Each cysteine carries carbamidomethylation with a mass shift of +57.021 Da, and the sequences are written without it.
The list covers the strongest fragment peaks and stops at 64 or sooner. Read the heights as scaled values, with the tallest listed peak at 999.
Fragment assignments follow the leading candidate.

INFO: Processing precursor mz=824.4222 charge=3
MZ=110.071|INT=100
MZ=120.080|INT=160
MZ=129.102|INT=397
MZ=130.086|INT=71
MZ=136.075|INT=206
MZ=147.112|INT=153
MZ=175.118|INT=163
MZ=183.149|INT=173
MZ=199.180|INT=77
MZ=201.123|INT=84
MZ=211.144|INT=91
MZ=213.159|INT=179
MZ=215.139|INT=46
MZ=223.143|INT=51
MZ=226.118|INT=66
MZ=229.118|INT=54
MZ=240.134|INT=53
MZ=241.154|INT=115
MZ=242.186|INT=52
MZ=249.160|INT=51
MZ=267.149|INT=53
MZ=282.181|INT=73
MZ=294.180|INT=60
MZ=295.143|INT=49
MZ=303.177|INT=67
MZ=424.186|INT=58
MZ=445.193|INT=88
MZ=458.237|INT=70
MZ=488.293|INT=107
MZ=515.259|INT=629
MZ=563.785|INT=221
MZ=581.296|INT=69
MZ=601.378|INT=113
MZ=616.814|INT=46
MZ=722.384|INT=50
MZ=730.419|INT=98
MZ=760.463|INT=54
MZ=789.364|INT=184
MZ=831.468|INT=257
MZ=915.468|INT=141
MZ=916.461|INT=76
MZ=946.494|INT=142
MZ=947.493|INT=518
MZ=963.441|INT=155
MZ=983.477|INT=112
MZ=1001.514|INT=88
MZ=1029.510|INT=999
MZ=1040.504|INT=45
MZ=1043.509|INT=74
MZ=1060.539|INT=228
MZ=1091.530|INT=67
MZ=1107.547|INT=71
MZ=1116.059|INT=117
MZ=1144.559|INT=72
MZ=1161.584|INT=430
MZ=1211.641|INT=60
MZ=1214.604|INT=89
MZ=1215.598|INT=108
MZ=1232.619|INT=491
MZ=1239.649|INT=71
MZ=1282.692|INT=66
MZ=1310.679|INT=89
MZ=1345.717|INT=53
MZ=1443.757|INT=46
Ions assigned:
- immonium F, 120.080
- y1+, 175.118
- internal PL-CO, 183.149
- internal PL, 211.144
- a2+, 213.159
- b2-H2O+, 223.143
- b2+, 241.154
- internal PLA, 282.181
- b3-H2O+, 294.180
- y2+, 303.177
- b9++, 458.237
- y4+, 488.293
- b10++, 515.259
- b11++, 563.785
- y10++, 581.296
- y5+, 601.378
- y11++, 616.814
- y6+, 730.419
- y7+, 831.468
- b9+, 915.468
- y8+, 946.494
- b19-H2O++, 983.477
- a10+, 1001.514
- b10+, 1029.510
- y9-NH3+, 1043.509
- y9+, 1060.539
- y21-NH3++, 1107.547
- y21++, 1116.059
- y10-NH3+, 1144.559
- y10+, 1161.584
- y11-H2O+, 1214.604
- y11-NH3+, 1215.598
- y11+, 1232.619
- b12+, 1239.649
- a13+, 1282.692
- b13+, 1310.679
- y12+, 1345.717
Proposed peptide: [+26.0157]-LTAGGRGEFNPLATNDTELGKQR, fair
Observed mass: 2470.245 Da

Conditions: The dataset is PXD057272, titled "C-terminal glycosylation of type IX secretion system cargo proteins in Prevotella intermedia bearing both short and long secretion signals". Sample organism: Prevotella intermedia ATCC 25611 = DSM 20706. Sample details: strain: ATCC 25611; medium: brain-heart infusion and tryptic soy broth with hemin, vitamin K and cysteine; time: 24 h growth. Digestion was done with trypsin. These spectra were measured on Orbitrap Fusion Lumos.